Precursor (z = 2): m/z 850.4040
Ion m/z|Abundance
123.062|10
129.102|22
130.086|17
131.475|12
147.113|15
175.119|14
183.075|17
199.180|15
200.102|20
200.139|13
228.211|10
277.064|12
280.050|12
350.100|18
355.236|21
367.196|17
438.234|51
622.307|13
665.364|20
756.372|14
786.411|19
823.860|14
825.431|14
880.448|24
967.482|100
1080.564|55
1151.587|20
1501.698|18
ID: AQSM[Oxidation]DALSSQAGVAGYK (0.99)
Formula: C70H114N20O27S
Calculated mass: 1698.7883 Da
Mass error: +3.0 ppm
Share of listed intensity explained: 65%
Neutral mass: 1698.793 Da
Fragment assignments: 129.102 = y1-H2O | 130.086 = y1-NH3 | 147.113 = y1 | 183.075 = b2-NH3 | 200.102 = b2 | 350.100 = internal SM[Oxidation]D | 367.196 = y3 | 438.234 = y4 | 665.364 = y7 | 880.448 = y9 | 967.482 = y10 | 1080.564 = y11 | 1151.587 = y12

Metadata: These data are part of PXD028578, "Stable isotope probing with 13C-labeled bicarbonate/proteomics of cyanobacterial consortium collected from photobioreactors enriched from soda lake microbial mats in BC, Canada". Experimental condition: organism: cyanobacterial consortium (Candidatus Phormidium alkaliphilum with heterotrophic bacteria); material: cell pellet; treatment: 13C-bicarbonate (2% 13C); setting: stirred photobioreactor, 16:8 h light:dark. Enzyme used for proteolysis: trypsin. The spectra come from Q Exactive, and fragmentation was by HCD.